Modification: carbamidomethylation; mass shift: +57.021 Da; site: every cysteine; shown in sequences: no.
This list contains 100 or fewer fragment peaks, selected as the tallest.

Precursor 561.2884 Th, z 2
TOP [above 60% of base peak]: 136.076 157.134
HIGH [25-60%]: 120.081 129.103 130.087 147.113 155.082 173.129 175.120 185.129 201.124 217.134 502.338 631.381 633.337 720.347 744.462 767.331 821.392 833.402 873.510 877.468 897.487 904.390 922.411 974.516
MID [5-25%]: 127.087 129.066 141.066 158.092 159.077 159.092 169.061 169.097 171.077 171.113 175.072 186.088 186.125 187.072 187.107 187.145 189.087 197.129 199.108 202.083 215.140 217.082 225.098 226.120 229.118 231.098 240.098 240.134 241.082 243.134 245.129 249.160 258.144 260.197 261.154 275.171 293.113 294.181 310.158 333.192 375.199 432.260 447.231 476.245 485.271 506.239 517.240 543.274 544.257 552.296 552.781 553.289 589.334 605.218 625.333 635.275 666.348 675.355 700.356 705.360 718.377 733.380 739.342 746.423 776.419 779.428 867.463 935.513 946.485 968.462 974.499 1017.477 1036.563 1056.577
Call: FPTTLTADQK
Conf.: 90%
Also possible: none found
Chemical formula: C50H80N12O17 | Error: -12.6 ppm | Matched intensity: 19% | Bond coverage: 6 of 9 | Taxon: Sordaria macrospora | Observed mass: 1120.562 Da
Fragment annotation: {"147.113": "y(1)", "275.171": "y(2)", "776.419": "y(7)", "877.468": "y(8)", "974.516": "y(9)", "245.129": "b(2)", "447.231": "b(4)", "129.103": "y(1)-H2O", "130.087": "y(1)-NH3", "258.144": "y(2)-NH3", "217.134": "a(2)", "552.296": "parent-H2O^2+", "552.781": "parent-NH3^2+", "120.081": "immonium F"}

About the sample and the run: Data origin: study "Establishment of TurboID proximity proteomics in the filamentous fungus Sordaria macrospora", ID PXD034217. The biological material was derived from Sordaria macrospora. Experimental condition: material: mycelium; medium: Sordaria Westergaard's medium with 50 nM biotin and 40 mg/L arginine; time: 4 days growth; treatment: biotin boost 10 µM, 30 min; extract: biotin affinity purification (Strep-Tactin). The proteins had been digested by trypsin. The instrument in this experiment was Q Exactive HF. Fragments with a clear isotope pattern were recalculated as singly charged ions.